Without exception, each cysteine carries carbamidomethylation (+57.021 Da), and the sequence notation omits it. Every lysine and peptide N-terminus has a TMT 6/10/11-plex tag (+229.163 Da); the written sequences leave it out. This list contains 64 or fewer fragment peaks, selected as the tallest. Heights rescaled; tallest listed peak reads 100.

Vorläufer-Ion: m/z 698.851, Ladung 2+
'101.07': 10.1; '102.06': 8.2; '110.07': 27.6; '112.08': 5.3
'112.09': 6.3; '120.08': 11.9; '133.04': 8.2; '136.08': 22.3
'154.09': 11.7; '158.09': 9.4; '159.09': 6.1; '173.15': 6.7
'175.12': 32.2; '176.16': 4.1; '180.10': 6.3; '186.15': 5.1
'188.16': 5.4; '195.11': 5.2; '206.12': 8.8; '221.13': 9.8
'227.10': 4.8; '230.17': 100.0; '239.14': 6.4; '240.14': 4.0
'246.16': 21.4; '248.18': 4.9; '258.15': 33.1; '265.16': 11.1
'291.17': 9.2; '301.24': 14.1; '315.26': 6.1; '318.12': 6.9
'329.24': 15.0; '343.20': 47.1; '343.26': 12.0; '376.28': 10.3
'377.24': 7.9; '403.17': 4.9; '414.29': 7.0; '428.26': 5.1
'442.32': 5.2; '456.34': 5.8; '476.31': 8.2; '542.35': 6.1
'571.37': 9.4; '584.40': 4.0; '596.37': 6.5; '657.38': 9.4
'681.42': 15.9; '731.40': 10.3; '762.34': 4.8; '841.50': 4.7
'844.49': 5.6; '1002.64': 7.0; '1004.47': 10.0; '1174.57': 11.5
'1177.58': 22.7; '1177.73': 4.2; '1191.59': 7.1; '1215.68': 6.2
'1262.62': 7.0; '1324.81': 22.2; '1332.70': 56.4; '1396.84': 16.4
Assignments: y1 175.12, b1 329.24, b2 442.32, b3 571.37, b4 731.40, b5 844.49, y1-NH3 158.09, y2-NH3 318.12, y6-CH4SO 762.34, y8-CH4SO 1004.47, a1 301.24, imm(E) 102.06, imm(R-NH3) 112.09, imm(C(cam)) 133.04, tag ion 230.17
Best match: VLECLM(+15.99)ACR
Est. probability: 90%
Formula: C54[13C]4H102N15[15N]O17S3
Theoretical neutral mass: 1395.6876 Da
Explained intensity: 30%
Bond coverage: 6 of 8
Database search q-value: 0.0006
From protein: Integrator complex subunit 13 (INTS13, Q9NVM9)
Protein positions: 553-561
Protein's organism: Homo sapiens
Stretches of unproven order: M6-C8

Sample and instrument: Sample source (organism): Homo sapiens. Conditions of this sample: strain: iPSC line with NKX2-1 GFP and SFTPC tdTomato reporters; material: iPSC-derived alveolar epithelial type 2 cells; genotype: doxycycline-inducible KRAS G12D in AAVS1; extract: whole proteome; tmt mix: doxycycline vs vehicle. The peptides result from digestion with trypsin. The mass spectrometer was Q Exactive HF-X. Fragments with a clear isotope pattern were recalculated as singly charged ions.